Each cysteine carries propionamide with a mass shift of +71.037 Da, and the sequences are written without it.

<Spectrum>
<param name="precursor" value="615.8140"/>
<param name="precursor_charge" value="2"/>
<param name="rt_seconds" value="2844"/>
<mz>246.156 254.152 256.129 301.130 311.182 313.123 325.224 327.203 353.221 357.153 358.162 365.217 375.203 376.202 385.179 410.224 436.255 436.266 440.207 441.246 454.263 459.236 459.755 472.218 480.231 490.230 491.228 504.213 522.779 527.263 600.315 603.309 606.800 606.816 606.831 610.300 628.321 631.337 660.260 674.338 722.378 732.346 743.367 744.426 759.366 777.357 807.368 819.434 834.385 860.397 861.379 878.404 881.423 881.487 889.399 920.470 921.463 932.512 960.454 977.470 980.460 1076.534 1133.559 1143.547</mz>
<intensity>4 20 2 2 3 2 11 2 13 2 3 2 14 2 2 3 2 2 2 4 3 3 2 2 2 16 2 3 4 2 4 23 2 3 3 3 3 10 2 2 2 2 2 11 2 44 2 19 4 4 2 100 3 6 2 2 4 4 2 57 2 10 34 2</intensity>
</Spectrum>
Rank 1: PGVVTCLDEAR (confidence 99%)
Molecular formula: C51H87N15O18S
Precursor mass error: +4.9 ppm
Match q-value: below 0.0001
Protein: Ubiquitin-like modifier-activating enzyme 1 (UBA1, P22314)
Protein positions: 229-239
Organism: Homo sapiens
Measured neutral mass: 1229.613 Da
Specificity: one end was not made by the enzyme
Residues the ladder does not order: A10-R11
Fragment ions: y2+ = 246.156, y3+ = 375.203, y4+ = 490.230, y5+ = 603.309, y6+ = 777.357, y7+ = 878.404, y8+ = 977.470, y9+ = 1076.534, y10+ = 1133.559, b3+ = 254.152, b4+ = 353.221, b5+ = 454.263, b6+ = 628.321, y4-H2O+ = 472.218, y7-H2O+ = 860.397, y7-NH3+ = 861.379, y8-NH3+ = 960.454, y8-H2O++ = 480.231, b5-H2O+ = 436.255, b6-H2O+ = 610.300, a4+ = 325.224, a6+ = 600.315, p-H2O++ = 606.800, int. LDE = 358.162, int. TCLD = 504.213

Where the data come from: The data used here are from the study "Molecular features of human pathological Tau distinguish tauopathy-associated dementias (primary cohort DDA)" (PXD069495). Sample origin: Homo sapiens. Recorded for this sample: material: cerebral cortex; clinical group: chronic traumatic encephalopathy; extract: sarkosyl-insoluble fraction. Protease for the digest: trypsin. Mass spectrometer used: timsTOF Pro.